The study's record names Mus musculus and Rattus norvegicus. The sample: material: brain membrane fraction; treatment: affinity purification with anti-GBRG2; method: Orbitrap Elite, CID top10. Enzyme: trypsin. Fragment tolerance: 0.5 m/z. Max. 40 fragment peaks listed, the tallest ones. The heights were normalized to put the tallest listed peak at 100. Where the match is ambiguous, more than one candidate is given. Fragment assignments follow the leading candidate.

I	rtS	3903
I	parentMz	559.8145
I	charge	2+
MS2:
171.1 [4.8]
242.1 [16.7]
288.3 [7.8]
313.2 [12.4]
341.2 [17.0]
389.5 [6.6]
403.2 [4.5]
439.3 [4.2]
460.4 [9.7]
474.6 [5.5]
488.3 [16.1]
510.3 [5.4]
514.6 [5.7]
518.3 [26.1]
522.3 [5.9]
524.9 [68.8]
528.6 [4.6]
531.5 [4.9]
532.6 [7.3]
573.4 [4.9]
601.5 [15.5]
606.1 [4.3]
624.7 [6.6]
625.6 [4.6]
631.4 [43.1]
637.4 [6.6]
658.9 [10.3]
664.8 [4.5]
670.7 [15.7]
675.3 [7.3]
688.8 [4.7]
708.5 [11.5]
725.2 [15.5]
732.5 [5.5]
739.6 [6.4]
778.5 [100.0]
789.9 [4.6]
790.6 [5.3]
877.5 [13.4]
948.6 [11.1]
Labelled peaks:
- 778.5: y6
- 631.4: y5
- 518.3: y4
- 341.2: b4
- 242.1: b3
- 488.3: b5
- 601.5: b6
- 877.5: y7
- 313.2: a4
- 948.6: y8
- 460.4: a5
- 288.3: y2
- 573.4: a6
- 531.5: y9^2
- 171.1: b2
- 403.2: y3
- 439.3: y7^2
Possible peptides:
* GLAVFIS[+27.9949]DIR: good
Modified residues: formylation on S7
Molecular formula: C51H83N13O15
Calculated monoisotopic mass: 1117.6132 Da
Error: +1.2 ppm
Share of listed intensity explained: 58%
Cleavages seen: 8 of 9
Neutral mass: 1117.614 Da
Order not shown by the fragments: I9-R10